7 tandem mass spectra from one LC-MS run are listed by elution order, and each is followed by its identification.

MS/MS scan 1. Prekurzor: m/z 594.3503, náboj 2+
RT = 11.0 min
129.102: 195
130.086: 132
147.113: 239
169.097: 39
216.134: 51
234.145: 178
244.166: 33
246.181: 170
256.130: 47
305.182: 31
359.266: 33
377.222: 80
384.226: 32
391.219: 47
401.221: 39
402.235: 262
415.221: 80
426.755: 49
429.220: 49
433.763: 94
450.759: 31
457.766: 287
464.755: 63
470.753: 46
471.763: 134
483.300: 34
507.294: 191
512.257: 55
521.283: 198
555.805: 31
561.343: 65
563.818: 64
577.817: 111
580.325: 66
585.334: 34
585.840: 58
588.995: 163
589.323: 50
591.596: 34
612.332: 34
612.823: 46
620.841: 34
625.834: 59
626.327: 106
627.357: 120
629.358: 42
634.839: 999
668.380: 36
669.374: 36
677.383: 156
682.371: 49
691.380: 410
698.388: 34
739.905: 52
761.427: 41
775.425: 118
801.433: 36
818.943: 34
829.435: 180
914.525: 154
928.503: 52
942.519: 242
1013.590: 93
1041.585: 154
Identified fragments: 147.113: y1+ +K, 246.181: y2+ +V, 359.266: y3+ +I, 561.343: y5+ +AM, 627.357: b6+, 698.388: b7+ +A, 829.435: b8+ +M, 415.221: b8++, 942.519: b9+ +I, 471.763: b9++, 1041.585: b10+ +V, 129.102: y1-H2O+, 130.086: y1-NH3+, 914.525: a9+, 1013.590: a10+, 585.840: precursor-NH3++
Likeliest peptide: GRIGKDAMIVK
P(correct): 0.98
Elemental formula: C51H94N16O14S
Bonds covered: 5 of 10
Source protein: Large ribosomal subunit protein bL19 (rplS, B2UM93)
Protein's organism: Akkermansia muciniphila
Stretches of unproven order: G1-D6

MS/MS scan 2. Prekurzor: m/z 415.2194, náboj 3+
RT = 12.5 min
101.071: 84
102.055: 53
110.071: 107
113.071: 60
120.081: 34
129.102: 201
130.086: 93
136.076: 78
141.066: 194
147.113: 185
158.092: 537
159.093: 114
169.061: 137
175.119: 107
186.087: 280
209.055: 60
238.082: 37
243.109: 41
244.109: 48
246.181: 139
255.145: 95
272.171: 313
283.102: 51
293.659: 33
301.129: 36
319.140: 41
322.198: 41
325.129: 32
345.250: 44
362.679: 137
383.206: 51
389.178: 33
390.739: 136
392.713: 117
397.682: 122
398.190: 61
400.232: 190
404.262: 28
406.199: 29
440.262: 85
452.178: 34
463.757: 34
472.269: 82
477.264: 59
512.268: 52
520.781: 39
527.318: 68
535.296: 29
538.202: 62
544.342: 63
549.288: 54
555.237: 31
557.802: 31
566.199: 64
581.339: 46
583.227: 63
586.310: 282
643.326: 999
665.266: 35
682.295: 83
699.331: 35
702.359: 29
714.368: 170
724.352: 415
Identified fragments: 147.113: y1+ +K, 246.181: y2+ +V, 345.250: y3+ +V, 544.342: y5+ +QA, 390.739: y7++ +HV, 472.269: y8++ +Y, 557.802: y10++ +GN, 129.102: y1-H2O+, 130.086: y1-NH3+, 527.318: y5-NH3+, 463.757: y8-NH3++, 520.781: y9-NH3++, 549.288: y10-NH3++, 169.061: b2-H2O+, 283.102: b3-H2O+, 583.227: b5-H2O+, 682.295: b6-H2O+, 102.055: a1+, 101.071: immonium Q, 110.071: immonium H, 136.076: immonium Y
Likeliest peptide: EGNYHVQAVVK
P(correct): 0.99
Elemental formula: C55H86N16O17
Bonds covered: 7 of 10
Source protein: Molecular chaperone (Amuc_1789, B2UMQ1)
Protein's organism: Akkermansia muciniphila
Stretches of unproven order: G2-N3, H5-V6, Q7-A8
Probably mixed in: NAGWQPR/2 at m/z 414.71, with 175.119: y1+, 186.087: b2+, 243.109: b3+, 272.171: y2+, 400.232: y3+, 586.310: y4+, 643.326: y5+, 714.368: y6+

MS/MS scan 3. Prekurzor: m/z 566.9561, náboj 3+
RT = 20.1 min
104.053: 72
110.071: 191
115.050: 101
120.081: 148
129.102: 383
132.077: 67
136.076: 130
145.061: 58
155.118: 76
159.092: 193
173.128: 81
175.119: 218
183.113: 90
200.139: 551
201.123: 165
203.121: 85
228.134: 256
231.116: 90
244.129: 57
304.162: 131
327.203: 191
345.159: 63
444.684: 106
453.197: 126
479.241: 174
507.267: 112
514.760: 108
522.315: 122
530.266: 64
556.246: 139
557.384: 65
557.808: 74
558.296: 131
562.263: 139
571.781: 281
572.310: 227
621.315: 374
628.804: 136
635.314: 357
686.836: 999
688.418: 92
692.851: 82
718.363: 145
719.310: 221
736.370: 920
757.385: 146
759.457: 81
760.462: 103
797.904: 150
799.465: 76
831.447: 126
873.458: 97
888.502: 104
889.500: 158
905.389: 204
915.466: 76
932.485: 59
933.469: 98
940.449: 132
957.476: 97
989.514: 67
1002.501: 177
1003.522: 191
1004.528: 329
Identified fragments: 175.119: y1+ +R, 957.476: y8+, 479.241: y8++, 514.760: y9++ +A, 571.781: y10++ +N, 621.315: y11++ +V, 686.836: y12++ +M, 736.370: y13++ +V, 228.134: b2+ +NL, 327.203: b3+ +V, 530.266: y4-NH3+, 940.449: y8-NH3+, 200.139: a2+, 203.121: int. VM-CO, 231.116: int. VM, 345.159: int. MVN, 104.053: immonium M
Likeliest peptide: NLVMVNAPSPEESRR
P(correct): 0.99
Elemental formula: C70H119N23O24S
Bonds covered: 7 of 14
Source protein: Glycosyl transferase family 51 (Amuc_1241, B2URI1)
Protein's organism: Akkermansia muciniphila
Stretches of unproven order: N1-L2, P8-R14
Probably mixed in: KDEAMAVLVR/2 at m/z 566.31, with 244.129: b2+, 688.418: y6+, 759.457: y7+, 888.502: y8+, 1003.522: y9+

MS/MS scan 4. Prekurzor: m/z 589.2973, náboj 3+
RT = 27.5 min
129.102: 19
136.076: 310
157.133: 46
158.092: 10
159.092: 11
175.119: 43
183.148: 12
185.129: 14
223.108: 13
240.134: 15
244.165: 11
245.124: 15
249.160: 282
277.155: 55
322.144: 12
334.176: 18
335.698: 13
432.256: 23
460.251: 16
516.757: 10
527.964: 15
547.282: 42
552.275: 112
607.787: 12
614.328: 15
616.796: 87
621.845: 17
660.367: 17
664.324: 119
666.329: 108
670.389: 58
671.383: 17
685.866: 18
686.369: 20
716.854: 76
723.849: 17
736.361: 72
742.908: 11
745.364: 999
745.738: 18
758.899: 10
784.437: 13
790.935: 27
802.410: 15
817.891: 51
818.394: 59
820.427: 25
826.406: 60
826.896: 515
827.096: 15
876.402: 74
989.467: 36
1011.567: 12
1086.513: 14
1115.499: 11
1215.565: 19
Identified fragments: 175.119: y1+ +R, 664.324: y5+, 876.402: y7+ +PD, 516.757: y8++ +R, 552.275: y9++ +A, 616.796: y10++ +E, 666.329: y11++ +V, 716.854: y12++ +T, 745.364: y13++ +G, 826.896: y14++ +Y, 277.155: b2+ +IY, 334.176: b3+ +G, 158.092: y1-NH3+, 245.124: y2-NH3+, 1086.513: y9-NH3+, 1215.565: y10-NH3+, 607.787: y10-H2O++, 736.361: y13-H2O++, 817.891: y14-H2O++, 249.160: a2+, 136.076: immonium Y, 159.092: immonium W, 818.394: y14-H2O++ iso1
Likeliest peptide: IYGTVEARPDWCISR
P(correct): 0.99
Elemental formula: C78H120N22O23S
Bonds covered: 10 of 14
Source protein: Isoleucine--tRNA ligase (ileS, B2UM84)
Protein's organism: Akkermansia muciniphila
Stretches of unproven order: P9-D10, W11-S14

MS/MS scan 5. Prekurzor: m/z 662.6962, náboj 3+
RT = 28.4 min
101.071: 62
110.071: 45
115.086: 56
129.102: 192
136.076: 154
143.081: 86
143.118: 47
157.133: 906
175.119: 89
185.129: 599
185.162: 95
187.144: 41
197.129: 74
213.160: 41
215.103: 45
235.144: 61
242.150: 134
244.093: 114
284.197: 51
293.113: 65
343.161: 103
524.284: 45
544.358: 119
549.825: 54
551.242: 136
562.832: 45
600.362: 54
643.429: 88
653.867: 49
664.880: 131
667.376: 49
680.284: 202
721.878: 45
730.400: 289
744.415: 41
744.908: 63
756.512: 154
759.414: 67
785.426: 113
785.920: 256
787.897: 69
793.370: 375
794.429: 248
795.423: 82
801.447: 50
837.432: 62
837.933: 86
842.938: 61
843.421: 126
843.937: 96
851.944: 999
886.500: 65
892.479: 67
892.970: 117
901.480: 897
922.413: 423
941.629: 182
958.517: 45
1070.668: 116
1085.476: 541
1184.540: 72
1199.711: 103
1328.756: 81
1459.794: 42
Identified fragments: 544.358: y4+, 643.429: y5+ +V, 756.512: y6+ +L, 941.629: y8+ +GK, 1070.668: y9+ +E, 1199.711: y10+ +E, 600.362: y10++, 1328.756: y11+ +E, 664.880: y11++, 1459.794: y12+ +M, 730.400: y12++, 794.429: y13++ +Q, 851.944: y14++ +D, 901.480: y15++ +V, 185.129: b2+ +AL, 284.197: b3+ +V, 129.102: y1-H2O+, 785.426: y13-H2O++, 785.920: y13-NH3++, 842.938: y14-H2O++, 843.421: y14-NH3++, 892.479: y15-H2O++, 892.970: y15-NH3++, 157.133: a2+, 213.160: int. LV, 215.103: int. VD, 242.150: int. LQ, 244.093: int. DQ, 343.161: int. VDQ, 101.071: immonium Q
Likeliest peptide: ALVDQMEEEGKLVRLQK
P(correct): 0.99
Elemental formula: C85H148N24O28S
Bonds covered: 11 of 16
Source protein: Ribonuclease R (rnr, B2UQL2)
Protein's organism: Akkermansia muciniphila
Stretches of unproven order: A1-L2, G10-K11, R14-K17

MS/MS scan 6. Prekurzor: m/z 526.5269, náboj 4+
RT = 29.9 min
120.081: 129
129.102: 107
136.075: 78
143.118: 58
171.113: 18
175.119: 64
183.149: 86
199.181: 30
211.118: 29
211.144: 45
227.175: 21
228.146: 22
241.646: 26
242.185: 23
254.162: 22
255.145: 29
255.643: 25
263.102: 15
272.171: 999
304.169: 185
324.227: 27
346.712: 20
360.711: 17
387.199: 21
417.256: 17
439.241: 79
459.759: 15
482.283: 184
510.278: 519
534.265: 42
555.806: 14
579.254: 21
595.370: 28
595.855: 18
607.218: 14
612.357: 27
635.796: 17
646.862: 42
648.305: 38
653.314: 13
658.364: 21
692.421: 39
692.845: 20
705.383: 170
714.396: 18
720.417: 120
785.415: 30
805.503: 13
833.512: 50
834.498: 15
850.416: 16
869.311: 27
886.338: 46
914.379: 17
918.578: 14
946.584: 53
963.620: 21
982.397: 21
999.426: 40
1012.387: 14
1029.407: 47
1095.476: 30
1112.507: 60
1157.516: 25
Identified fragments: 175.119: y1+ +R, 272.171: y2+ +P, 387.199: y3+ +D, 534.265: y4+ +F, 648.305: y5+ +N, 914.379: y7+ +CY, 1029.407: y8+ +D, 1157.516: y9+ +K, 579.254: y9++, 635.796: y10++ +L, 228.146: b2+ +AR, 439.241: b5+ +PGG, 510.278: b6+ +A, 255.643: b6++, 304.169: b7++ +P, 720.417: b8+ +I, 360.711: b8++, 417.256: b9++ +L, 946.584: b10+ +L, 646.862: b13++ +KDC, 785.415: b15++ +YN, 254.162: y2-H2O+, 255.145: y2-NH3+, 1012.387: y8-NH3+, 211.118: b2-NH3+, 482.283: a6+, 692.421: a8+, 183.149: int. PI-CO, 199.181: int. IL-CO, 211.144: int. PI, 227.175: int. IL, 242.185: int. LK, 263.102: int. FD, 324.227: int. PIL, 120.081: immonium F, 136.075: immonium Y
Likeliest peptide: ARPGGAPILLKDCYNFDPR
P(correct): 0.99
Elemental formula: C94H147N27O26S
Bonds covered: 15 of 18
Source protein: beta-N-acetylhexosaminidase (Amuc_1032, B2UQX3)
Protein's organism: Akkermansia muciniphila
Stretches of unproven order: A1-R2, P3-G5

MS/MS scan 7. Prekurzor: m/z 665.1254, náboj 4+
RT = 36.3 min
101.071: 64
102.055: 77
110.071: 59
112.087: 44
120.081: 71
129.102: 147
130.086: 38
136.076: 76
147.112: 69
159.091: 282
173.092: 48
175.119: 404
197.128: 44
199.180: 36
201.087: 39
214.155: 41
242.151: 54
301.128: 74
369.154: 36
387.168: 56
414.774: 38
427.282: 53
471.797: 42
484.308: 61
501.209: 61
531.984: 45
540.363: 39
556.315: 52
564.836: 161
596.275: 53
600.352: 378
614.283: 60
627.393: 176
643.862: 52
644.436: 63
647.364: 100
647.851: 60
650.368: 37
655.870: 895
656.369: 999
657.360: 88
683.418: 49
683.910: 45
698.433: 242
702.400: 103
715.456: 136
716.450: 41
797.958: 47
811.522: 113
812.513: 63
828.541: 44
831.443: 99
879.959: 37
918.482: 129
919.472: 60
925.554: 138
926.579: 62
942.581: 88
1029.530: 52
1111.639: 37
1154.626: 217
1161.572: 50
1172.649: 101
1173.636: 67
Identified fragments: 147.112: y1+ +K, 702.400: y6+, 831.443: y7+ +E, 918.482: y8+ +S, 1161.572: y10+ +DQ, 242.151: b2+ +QL, 129.102: y1-H2O+, 130.086: y1-NH3+, 1029.530: y9-NH3+, 683.418: b12-H2O++, 683.910: b12-NH3++, 797.958: b14-NH3++, 101.071: a1+, 214.155: a2+, 102.055: immonium E, 120.081: immonium F
Likeliest peptide: QLLQFGIKKIDVIDQSEDDVLIK
P(correct): 0.90
Elemental formula: C120H201N29O38
Bonds covered: 6 of 22
Source protein: DNA-directed RNA polymerase subunit beta (rpoB, B2UQY2)
Protein's organism: Akkermansia muciniphila
Stretches of unproven order: Q1-L2, L3-I13, D14-Q15, D18-I22

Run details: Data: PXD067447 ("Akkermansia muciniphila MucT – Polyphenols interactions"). Source species: Akkermansia muciniphila ATCC BAA-835. Sample details: strain: MucT (ATCC BAA-835); material: cells; medium: basal medium; treatment: vehicle control; time: 21 h. Proteolysis: trypsin. Spectra were recorded on Orbitrap Exploris 480 using HCD fragmentation.